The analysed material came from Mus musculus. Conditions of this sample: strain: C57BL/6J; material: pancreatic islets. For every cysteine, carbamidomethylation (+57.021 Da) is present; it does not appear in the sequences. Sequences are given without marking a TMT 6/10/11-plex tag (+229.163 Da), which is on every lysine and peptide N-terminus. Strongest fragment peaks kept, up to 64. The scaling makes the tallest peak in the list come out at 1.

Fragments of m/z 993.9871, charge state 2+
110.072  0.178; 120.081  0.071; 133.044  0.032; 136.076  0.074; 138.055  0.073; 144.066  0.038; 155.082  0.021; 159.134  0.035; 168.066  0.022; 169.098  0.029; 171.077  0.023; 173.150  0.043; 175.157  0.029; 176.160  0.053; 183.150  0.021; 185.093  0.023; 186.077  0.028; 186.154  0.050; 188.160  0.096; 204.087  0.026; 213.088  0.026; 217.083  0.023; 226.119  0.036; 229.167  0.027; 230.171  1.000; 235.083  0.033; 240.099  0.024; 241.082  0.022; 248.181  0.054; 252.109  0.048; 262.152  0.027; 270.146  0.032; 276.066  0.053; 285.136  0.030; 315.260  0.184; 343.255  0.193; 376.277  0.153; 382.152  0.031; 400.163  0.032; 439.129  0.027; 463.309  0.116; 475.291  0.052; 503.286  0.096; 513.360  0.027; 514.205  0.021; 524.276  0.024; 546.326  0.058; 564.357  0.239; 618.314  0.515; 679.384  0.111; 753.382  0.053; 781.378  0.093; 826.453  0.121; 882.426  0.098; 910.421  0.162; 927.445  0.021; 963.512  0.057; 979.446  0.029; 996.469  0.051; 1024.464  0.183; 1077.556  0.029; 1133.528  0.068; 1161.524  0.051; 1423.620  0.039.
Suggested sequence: LCDYENHFN[Deamidated]TSK
Match probability: 99%
PTMs: deamidation on N9; Elemental formula: C81[13C]8H133N19[15N]2O28S; Calculated mass: 1985.9559 Da; Precursor mass error: +1.9 ppm; Matched intensity: 80%; Stretches of unproven order: none
What each peak is: 230.171 whole tag, 618.314 b3, 564.357 y3, 343.255 b1, 315.260 a1, 1024.464 b6, 110.072 immonium H, 910.421 b5, 376.277 y1, 826.453 y5, 463.309 y2, 679.384 y4, 882.426 a5, 503.286 b2, 781.378 b4, 136.076 immonium Y, 120.081 immonium F, 1133.528 a7, 963.512 y6, 276.066 int(CD), 753.382 a4, 475.291 a2, 1161.524 b7, 996.469 a6, 252.109 int(NH), 1423.620 b9, 400.163 int(HFN[Deamidated]), 133.044 immonium C(cam), 285.136 int(HF), 1077.556 y7, 439.129 int(CDY), 217.083 int(N[Deamidated]T), 514.205 int(NHFN[Deamidated])